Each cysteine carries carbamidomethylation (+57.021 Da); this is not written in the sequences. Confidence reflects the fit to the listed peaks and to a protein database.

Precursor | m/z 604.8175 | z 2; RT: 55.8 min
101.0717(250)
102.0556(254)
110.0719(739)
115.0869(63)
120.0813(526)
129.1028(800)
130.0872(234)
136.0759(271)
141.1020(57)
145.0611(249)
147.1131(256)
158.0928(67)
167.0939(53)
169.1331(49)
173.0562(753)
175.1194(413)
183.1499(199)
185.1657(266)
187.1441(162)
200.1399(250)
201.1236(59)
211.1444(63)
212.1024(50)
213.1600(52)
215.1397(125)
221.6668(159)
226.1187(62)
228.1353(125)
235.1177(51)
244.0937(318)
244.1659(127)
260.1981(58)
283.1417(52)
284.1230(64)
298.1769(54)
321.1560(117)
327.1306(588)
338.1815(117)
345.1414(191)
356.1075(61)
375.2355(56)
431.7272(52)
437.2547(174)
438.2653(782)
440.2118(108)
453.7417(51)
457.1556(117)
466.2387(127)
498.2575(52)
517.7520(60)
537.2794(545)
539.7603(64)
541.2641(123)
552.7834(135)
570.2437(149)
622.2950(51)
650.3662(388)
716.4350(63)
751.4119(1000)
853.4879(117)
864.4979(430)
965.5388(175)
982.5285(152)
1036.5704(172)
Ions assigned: {"y1 +R": 175.12, "y2 +Y": 338.18, "y3 +Q": 466.24, "y4 +A": 537.28, "y5 +I": 650.37, "y6 +T": 751.41, "y7 +L": 864.50, "y8 +T": 965.54, "b1 +[+43.0058]-E": 173.06, "b2 +A": 244.09, "b3 +T": 345.14, "y1-NH3": 158.09, "y2-NH3": 321.16, "b3-H2O": 327.13, "b4-H2O": 440.21, "b5-H2O": 541.26, "a1": 145.06, "TL-CO internal": 187.14, "TL internal": 215.14, "immonium Q": 101.07, "immonium E": 102.06, "immonium Y": 136.08}
Potential peptides:
#1 [+43.0058]-EATLTIAQYR (99%)
Modified residues: carbamylation on the N-terminus | Elemental formula: C52H85N15O18 | Calculated mass: 1207.6197 Da | Bond coverage: 9 of 9 | From protein: Acyl-CoA dehydrogenase family member 11 (ACAD11, Q709F0) | Position in protein: 41-50 | Organism: Homo sapiens

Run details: Species sampled: Homo sapiens. Proteolysis: trypsin. Fragmentation | HCD.